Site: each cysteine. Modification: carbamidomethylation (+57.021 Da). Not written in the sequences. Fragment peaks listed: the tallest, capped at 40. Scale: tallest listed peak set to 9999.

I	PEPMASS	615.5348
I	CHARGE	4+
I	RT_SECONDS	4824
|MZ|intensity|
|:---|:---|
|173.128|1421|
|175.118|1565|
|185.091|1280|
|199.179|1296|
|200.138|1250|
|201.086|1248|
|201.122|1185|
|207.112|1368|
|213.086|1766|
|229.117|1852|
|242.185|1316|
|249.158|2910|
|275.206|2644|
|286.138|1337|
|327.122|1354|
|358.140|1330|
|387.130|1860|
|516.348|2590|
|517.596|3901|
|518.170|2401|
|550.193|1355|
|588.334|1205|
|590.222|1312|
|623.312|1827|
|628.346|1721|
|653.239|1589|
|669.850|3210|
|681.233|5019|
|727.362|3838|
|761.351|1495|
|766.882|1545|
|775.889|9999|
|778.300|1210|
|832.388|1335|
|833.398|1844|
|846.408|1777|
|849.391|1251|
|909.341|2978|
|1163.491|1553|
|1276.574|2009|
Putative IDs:
- MPECYLDPDTERDASYGALKK, 90%
PTMs: only the fixed ones | Calculated monoisotopic mass: 2458.1145 Da | Error: -1.8 ppm | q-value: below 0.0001 | Protein match: Desmoplakin b (LOC115591463, A0A671W225) | Taxon: Sparus aurata | Order not fixed by the main ion series: M1-E3, T10-Y16, G17-L19
Labelled peaks: y2 275.206 | y5 516.348 | y12++ 669.850 | y13++ 727.362 | y14++ 775.889 | y14+++ 517.596 | y15++ 833.398 | b3 358.140 | b4 518.170 | b5 681.233 | b7 909.341 | y14-H2O++ 766.882 | a5 653.239 | internal DP-CO 185.091 | internal LD-CO 201.122 | internal DP 213.086 | internal LD 229.117 | internal LK 242.185 | internal PEC 387.130 | internal PECY 550.193 | internal PECYLD 778.300

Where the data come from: Species of origin: Sparus aurata. Sample details: material: skin mucus; treatment: hypoxia. Enzymatic digestion was performed using trypsin. The mass spectrometer used for acquisition was Q Exactive.